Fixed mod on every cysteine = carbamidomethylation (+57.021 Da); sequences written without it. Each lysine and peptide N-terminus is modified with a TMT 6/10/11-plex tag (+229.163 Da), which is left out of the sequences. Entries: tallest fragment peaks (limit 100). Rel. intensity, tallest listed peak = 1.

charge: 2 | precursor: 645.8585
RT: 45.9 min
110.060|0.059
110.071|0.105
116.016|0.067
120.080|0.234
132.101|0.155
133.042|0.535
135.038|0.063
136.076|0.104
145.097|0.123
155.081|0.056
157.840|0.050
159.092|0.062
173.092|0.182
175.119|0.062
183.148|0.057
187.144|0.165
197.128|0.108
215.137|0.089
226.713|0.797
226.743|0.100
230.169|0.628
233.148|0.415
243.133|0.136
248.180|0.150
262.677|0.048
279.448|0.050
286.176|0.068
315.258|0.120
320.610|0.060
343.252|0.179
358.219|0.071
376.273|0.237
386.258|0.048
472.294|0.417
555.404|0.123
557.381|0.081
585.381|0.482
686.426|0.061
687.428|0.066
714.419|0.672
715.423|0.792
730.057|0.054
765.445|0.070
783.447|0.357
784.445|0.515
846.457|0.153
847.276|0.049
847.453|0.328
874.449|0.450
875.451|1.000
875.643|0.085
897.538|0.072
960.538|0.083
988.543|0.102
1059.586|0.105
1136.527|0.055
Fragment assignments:
  132.101 y1
  133.042 immonium C(cam)
  215.137 y2-H2O
  230.169 intact tag
  233.148 y2
  286.176 y3-H2O
  315.258 a1
  343.252 b1
  472.294 b2
  557.381 a3
  585.381 b3
  686.426 a4
  714.419 b4
  846.457 a5
  874.449 b5
Candidates:
* IEIECIATL, 0.99
Mods: only the fixed ones; Calculated mass: 1289.7104 Da; Error: -6.1 ppm; Bond coverage: 7 of 8; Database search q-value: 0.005; Order not fixed by the main ion series: I6-A7

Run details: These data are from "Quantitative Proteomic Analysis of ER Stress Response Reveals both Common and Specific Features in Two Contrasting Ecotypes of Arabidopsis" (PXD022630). organism=Arabidopsis thaliana. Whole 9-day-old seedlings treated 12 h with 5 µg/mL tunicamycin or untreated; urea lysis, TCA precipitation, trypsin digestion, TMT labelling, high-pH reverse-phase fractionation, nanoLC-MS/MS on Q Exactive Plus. The protease here was trypsin. MS2 fragmentation method: HCD.